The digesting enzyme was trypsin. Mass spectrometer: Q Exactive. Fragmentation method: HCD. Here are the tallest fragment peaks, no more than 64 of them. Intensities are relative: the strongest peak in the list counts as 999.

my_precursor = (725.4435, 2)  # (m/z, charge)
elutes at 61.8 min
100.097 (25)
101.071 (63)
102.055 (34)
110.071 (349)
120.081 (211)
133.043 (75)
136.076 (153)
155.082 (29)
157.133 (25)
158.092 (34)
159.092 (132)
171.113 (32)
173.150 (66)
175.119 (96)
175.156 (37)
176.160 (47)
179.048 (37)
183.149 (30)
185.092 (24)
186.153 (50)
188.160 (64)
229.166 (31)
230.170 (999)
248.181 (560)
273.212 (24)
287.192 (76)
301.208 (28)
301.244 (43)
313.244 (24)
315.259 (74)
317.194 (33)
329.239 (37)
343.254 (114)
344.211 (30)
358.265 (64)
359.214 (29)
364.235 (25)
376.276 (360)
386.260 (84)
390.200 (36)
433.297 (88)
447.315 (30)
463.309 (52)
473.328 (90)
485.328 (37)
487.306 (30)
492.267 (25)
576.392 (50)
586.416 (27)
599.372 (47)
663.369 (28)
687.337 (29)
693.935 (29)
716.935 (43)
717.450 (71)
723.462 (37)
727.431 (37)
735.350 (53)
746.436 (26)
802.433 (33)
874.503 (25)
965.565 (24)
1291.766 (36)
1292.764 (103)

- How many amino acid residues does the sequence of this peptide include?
  Its length is 9 residues.

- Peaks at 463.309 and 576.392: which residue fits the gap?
  Between the peaks lies a gap of 113.083, matching leucine or isoleucine (L/I), for which the residue mass is 113.084.

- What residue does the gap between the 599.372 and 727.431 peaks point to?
  It works out to 128.059, which fits glutamine (Q) (residue mass 128.059).

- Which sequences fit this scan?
    (tmt)-GVVNQFLSK(tmt) [firm, 99%]

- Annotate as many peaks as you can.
  101.071 [imm. Q] | 120.081 [imm. F] | 230.170 [tag ion] | 287.192 [b1] | 358.265 [a2] | 376.276 [y1] | 386.260 [b2] | 463.309 [y2] | 485.328 [b3] | 576.392 [y3] | 599.372 [b4] | 716.935 [p-NH3 2+] | 723.462 [y4] | 727.431 [b5] | 874.503 [b6] | 965.565 [y6]

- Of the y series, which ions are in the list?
  y1, y2, y3, y4 and y6.

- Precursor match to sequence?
  With a calculated m/z of 725.4451, the error comes to -2.2 ppm.